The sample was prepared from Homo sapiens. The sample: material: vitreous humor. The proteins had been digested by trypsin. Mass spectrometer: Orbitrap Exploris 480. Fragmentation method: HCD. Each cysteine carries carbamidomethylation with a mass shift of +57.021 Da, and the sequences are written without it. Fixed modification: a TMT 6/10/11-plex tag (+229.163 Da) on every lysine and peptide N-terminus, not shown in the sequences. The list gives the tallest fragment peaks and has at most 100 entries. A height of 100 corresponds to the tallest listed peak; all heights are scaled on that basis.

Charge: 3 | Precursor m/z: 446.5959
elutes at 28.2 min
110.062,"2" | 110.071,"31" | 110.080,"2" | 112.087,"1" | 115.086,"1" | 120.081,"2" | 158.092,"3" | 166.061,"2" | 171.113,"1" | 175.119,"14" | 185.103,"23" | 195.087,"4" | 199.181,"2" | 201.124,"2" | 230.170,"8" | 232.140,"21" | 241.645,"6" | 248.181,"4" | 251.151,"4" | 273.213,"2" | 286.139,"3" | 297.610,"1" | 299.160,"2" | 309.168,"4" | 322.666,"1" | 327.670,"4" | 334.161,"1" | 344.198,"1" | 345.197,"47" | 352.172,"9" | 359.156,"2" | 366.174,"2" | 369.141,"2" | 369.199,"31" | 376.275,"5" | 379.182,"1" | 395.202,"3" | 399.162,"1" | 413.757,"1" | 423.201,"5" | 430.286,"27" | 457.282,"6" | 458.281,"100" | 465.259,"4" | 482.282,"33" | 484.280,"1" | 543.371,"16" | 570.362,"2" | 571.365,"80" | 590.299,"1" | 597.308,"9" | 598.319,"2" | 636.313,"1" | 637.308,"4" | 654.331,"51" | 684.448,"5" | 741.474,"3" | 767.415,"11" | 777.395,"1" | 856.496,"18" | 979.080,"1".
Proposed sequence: DLLIGDIHGR
How sure: 0.99
Modified residues: only the fixed ones
Formula: C56[13C]4H101N16[15N]O17
Mass error: -0.5 ppm
Bond coverage: 9 of 9
From protein: Low-density lipoprotein receptor-related protein 2 (LRP2, P98164)
Position in protein: 403-412
Organism: Homo sapiens
Observed mass: 1336.766 Da
Stretches of unproven order: none
Peak identities: 458.281 -> b(2) | 571.365 -> b(3) | 654.331 -> y(6) | 345.197 -> b(1) | 482.282 -> y(4) | 110.071 -> imm H | 369.199 -> y(3) | 430.286 -> a(2) | 185.103 -> y(3)++ | 232.140 -> y(2) | 856.496 -> b(6) | 543.371 -> a(3) | 175.119 -> y(1) | 767.415 -> y(7) | 597.308 -> y(5) | 352.172 -> y(3)-NH3 | 230.170 -> cleaved tag | 241.645 -> y(4)++ | 423.201 -> internal GDIH | 684.448 -> b(4) | 637.308 -> y(6)-NH3 | 251.151 -> internal IH | 327.670 -> y(6)++ | 195.087 -> internal HG | 465.259 -> y(4)-NH3 | 741.474 -> b(5) | 158.092 -> y(1)-NH3 | 286.139 -> internal IGD | 299.160 -> y(5)++ | 366.174 -> internal DIH | 112.087 -> imm R-NH3 | 171.113 -> internal IG